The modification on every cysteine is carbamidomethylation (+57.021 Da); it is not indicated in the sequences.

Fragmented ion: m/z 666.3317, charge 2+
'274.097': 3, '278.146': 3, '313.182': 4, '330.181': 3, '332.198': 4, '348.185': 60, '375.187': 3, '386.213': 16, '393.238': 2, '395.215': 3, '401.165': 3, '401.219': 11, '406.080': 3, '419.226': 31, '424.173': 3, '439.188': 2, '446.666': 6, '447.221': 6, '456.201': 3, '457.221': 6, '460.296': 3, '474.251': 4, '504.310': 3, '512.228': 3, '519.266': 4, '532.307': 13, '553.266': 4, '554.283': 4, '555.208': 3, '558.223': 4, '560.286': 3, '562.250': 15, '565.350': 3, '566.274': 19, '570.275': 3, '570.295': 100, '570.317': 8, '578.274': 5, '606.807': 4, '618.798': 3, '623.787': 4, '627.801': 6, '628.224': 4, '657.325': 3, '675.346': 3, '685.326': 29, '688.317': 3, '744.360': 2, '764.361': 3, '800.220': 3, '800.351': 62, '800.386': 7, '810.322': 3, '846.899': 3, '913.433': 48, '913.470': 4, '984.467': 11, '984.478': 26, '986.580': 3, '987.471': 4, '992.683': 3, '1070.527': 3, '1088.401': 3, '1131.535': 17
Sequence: SIFALDDPSPNR
Probability: 0.99
Alternatives: none
Modifications: none
Calculated mass: 1330.6517 Da
Share of listed intensity explained: 63%
Bonds covered: 7 of 11
Protein match: Phenylalanine-4-hydroxylase (phhA, Q9A7V7)
Residues: 199-210
Taxon: Caulobacter vibrioides
Residues the ladder does not order: S1-I2, P8-S9, P10-R12
Fragment ions: 570.295 is y5, 800.351 is y7, 913.433 is y8, 419.226 is b4, 685.326 is y6, 984.478 is y9, 566.274 is y10²⁺, 1131.535 is y10, 386.213 is y3, 532.307 is b5, 401.219 is b4-H2O, 447.221 is int(FALD), 457.221 is y8²⁺, 332.198 is int(IFA), 553.266 is y5-NH3, 657.325 is p-H2O²⁺, 330.181 is b3-H2O, 744.360 is b7-H2O

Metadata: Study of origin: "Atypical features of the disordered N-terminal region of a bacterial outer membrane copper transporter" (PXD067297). The sample under study is from Caulobacter vibrioides NA1000. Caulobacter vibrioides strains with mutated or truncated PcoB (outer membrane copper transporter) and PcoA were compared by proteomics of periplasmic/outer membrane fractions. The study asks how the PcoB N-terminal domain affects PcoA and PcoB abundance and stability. Sample details: strain: NA1000; medium: PYE. Protease used: trypsin. For these measurements the instrument was timsTOF Pro.